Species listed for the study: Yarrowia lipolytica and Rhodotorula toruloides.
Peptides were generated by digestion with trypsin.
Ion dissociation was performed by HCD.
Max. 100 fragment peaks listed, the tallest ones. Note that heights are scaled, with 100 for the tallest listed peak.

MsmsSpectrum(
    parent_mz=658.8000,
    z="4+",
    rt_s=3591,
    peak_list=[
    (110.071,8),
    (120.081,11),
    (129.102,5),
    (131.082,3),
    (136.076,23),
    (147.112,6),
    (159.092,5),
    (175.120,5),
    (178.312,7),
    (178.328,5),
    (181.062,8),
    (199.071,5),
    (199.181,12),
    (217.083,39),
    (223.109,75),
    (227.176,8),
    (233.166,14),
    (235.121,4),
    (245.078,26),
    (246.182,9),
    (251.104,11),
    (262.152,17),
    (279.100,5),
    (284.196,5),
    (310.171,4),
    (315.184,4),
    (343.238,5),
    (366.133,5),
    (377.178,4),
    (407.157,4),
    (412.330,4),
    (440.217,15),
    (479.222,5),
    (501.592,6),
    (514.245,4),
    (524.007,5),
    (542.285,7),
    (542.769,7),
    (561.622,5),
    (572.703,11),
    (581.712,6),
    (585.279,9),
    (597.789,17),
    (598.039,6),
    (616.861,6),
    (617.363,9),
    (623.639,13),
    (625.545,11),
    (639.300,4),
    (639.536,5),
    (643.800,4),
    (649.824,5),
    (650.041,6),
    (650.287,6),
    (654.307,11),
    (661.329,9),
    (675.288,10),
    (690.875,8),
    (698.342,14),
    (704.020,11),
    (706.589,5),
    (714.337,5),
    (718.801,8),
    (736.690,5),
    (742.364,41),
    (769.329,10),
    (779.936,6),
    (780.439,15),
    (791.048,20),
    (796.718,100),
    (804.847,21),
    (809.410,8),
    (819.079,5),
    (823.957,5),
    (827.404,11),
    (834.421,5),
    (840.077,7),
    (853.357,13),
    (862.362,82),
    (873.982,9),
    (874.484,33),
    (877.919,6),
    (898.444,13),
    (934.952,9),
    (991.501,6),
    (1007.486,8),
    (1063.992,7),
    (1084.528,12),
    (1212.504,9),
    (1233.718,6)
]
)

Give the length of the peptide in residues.
A total of 22 residues.

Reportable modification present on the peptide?
Nope.

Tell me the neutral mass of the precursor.
The neutral mass is 2631.171 Da, from (m/z − 1.00728) × 4.

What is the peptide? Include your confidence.
DEYDQINHDLAPHWALEAHDSR (99%)

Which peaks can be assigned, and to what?
110.071 immonium H | 136.076 immonium Y | 159.092 immonium W | 175.120 y1 | 217.083 a2 | 245.078 b2 | 262.152 y2 | 377.178 y3 | 407.157 int. YDQ | 440.217 y11+++ | 501.592 y13+++ | 514.245 y4 | 542.769 y9++ | 585.279 y5 | 597.789 y20++++ | 598.039 y20++++ isotope | 623.639 y16+++ | 654.307 precursor-H2O++++ | 661.329 y17+++ | 704.020 y18+++ | 742.364 y19+++ | 796.718 y20+++ | 809.410 y14++ | 827.404 y7 | 877.919 y15++ | 898.444 y8 | 934.952 y16++ | 991.501 y17++ | 1084.528 y9